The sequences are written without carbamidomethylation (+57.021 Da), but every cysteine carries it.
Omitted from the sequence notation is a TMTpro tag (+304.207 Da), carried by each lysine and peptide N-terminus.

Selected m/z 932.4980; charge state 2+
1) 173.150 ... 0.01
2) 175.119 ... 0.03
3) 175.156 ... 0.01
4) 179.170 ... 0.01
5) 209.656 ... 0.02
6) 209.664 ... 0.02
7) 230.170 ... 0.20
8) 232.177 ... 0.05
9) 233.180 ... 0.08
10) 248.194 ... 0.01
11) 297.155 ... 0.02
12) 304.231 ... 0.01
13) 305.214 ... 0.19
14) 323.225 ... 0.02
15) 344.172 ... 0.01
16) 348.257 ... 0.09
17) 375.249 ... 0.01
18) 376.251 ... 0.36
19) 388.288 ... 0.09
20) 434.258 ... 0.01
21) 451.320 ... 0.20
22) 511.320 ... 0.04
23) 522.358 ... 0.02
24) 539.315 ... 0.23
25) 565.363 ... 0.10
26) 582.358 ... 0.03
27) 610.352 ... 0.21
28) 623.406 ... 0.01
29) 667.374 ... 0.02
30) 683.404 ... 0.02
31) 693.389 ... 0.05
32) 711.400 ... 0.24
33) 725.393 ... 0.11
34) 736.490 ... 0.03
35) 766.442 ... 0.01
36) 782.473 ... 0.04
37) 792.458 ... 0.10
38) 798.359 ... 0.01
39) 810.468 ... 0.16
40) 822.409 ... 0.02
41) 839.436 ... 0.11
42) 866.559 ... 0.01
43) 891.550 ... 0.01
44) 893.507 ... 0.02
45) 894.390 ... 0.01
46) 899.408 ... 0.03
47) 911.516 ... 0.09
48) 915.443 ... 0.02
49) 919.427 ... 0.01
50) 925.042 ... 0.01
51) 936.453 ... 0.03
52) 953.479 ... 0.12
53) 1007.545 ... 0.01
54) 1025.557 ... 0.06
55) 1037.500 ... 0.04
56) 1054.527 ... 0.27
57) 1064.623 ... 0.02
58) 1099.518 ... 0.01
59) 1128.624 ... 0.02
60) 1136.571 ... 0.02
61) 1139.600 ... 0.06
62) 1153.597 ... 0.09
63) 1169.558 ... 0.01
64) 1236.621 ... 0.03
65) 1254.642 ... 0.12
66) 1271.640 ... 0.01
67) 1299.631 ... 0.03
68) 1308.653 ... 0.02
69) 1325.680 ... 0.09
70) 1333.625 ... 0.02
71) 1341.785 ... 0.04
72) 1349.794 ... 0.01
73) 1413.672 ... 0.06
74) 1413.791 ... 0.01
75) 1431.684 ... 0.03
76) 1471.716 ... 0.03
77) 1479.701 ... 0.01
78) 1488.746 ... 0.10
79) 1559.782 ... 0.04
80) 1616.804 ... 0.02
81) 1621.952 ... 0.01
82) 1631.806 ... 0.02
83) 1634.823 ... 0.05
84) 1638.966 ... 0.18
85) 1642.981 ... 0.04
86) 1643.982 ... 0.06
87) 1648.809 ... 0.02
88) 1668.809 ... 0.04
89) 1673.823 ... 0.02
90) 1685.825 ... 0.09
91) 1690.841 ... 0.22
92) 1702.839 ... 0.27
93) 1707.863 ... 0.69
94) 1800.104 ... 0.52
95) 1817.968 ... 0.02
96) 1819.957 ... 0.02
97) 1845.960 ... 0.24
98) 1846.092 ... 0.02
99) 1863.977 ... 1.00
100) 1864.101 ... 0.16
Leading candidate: AYATVTNNCNK
ID confidence: 0.99
Modified residues: only the fixed ones; Molecular formula: C67[13C]14H132N18[15N]4O25S; Theoretical neutral mass: 1862.9806 Da; Error: +0.5 ppm; Intensity explained: 54%; Bonds covered: 10 of 10; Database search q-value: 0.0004; Taxon: Python bivittatus; Precursor neutral mass: 1862.981 Da; Residues whose order the peaks leave open: none
Fragment ions:
451.320 → y1
565.363 → y2
725.393 → y3
839.436 → y4
953.479 → y5
1054.527 → y6
1153.597 → y7
1254.642 → y8
1325.680 → y9
1488.746 → y10
376.251 → b1
539.315 → b2
610.352 → b3
711.400 → b4
810.468 → b5
911.516 → b6
1025.557 → b7
1139.600 → b8
1299.631 → b9
1413.672 → b10
822.409 → y4-NH3
936.453 → y5-NH3
1037.500 → y6-NH3
1136.571 → y7-NH3
1308.653 → y9-NH3
1471.716 → y10-NH3
693.389 → b4-H2O
792.458 → b5-H2O
893.507 → b6-H2O
1007.545 → b7-H2O
348.257 → a1
511.320 → a2
582.358 → a3
683.404 → a4
782.473 → a5
1271.640 → a9
1863.977 → precursor
305.214 → tag ion

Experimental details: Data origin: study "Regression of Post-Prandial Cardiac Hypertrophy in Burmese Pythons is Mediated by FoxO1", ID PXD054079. The sample was taken from Python bivittatus. The sample: material: heart ventricle tissue; mixed: pooled feeding timepoints (TMT multiplex). The proteins were cleaved with trypsin. Recorded on Q Exactive HF-X. Multiply charged fragments may be listed at their singly charged m/z, since the data were charge-deconvoluted.